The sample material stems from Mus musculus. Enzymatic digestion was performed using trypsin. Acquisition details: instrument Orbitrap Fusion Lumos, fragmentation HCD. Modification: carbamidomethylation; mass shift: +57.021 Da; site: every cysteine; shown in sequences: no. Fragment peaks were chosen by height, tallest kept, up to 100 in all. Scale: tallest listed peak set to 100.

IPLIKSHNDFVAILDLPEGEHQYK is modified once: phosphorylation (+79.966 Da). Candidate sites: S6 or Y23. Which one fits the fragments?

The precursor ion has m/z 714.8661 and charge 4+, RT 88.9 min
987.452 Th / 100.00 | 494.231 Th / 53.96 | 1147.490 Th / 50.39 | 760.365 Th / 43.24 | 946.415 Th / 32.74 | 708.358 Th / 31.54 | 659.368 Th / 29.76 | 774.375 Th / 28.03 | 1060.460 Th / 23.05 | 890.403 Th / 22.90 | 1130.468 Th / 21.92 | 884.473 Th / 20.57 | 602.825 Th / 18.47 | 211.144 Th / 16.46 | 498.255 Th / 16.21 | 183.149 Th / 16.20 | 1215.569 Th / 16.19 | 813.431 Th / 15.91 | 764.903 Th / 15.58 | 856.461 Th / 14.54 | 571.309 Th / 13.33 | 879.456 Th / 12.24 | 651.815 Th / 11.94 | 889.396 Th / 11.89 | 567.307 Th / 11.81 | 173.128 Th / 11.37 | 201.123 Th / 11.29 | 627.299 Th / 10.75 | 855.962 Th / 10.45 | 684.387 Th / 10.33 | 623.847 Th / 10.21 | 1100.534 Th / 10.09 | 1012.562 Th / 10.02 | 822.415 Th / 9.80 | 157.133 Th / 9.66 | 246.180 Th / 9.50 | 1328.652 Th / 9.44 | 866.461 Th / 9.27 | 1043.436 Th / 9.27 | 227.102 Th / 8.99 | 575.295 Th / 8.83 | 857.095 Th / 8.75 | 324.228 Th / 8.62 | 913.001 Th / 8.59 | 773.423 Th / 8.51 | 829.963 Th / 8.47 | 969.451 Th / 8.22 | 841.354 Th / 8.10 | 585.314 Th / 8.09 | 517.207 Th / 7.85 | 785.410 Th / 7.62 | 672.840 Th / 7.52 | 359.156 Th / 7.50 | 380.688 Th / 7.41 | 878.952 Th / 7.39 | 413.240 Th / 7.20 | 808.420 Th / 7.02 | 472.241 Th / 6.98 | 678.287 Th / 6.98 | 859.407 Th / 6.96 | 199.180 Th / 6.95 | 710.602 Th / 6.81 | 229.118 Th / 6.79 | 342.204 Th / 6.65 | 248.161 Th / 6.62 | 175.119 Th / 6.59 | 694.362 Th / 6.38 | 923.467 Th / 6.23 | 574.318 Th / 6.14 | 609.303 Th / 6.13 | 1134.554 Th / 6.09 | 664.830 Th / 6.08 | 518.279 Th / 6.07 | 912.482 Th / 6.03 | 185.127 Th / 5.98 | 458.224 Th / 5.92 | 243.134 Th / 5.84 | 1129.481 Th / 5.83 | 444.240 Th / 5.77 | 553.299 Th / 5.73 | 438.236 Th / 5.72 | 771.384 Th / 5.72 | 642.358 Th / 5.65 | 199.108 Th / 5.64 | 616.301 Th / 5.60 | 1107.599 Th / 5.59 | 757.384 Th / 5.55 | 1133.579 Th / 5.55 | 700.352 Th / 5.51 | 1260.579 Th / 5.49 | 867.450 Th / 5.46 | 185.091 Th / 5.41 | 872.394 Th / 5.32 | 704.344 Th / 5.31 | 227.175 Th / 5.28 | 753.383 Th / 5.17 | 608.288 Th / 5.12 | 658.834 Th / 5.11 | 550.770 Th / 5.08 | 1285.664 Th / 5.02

S6 carries the modification: IPLIKS[+79.9663]HNDFVAILDLPEGEHQYK. The ions y8^2 at 494.231, b12^2 at 708.358 and y8 at 987.452 fit S6 and not Y23.

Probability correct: 99%
Annotation:
- y3, 438.236
- y4, 575.295
- y5, 704.344
- y7, 890.403
- y8, 987.452
- y8^2, 494.231
- y9, 1100.534
- y9^2, 550.770
- y10, 1215.569
- y10^2, 608.288
- y11, 1328.652
- y11^2, 664.830
- b2, 211.144
- b3, 324.228
- b11^2, 672.840
- b12^2, 708.358
- b13^2, 764.903
- b15^2, 878.952
- y7-H2O, 872.394
- y8-H2O, 969.451
- b10-H3PO4^2, 574.318
- b11-H3PO4^2, 623.847
- b12-H3PO4^2, 659.368
- b15-H3PO4^2, 829.963
- a2, 183.149
- parent-NH3^4, 710.602
- int(ILD), 342.204
- int(AILD), 413.240
- int(PEGEHQ), 678.287
- b15^2 M+1, 879.456
Looks chimeric with: VTEQLIEAISNGDFESYTK, charge 3, m/z 715.35; its peaks: b2 201.123, y2 248.161, b4 458.224, y4 498.255, b5 571.309, y5 627.299, b8 884.473, y7 889.396, y8 946.415, y9 1060.460, y10 1147.490, y11 1260.579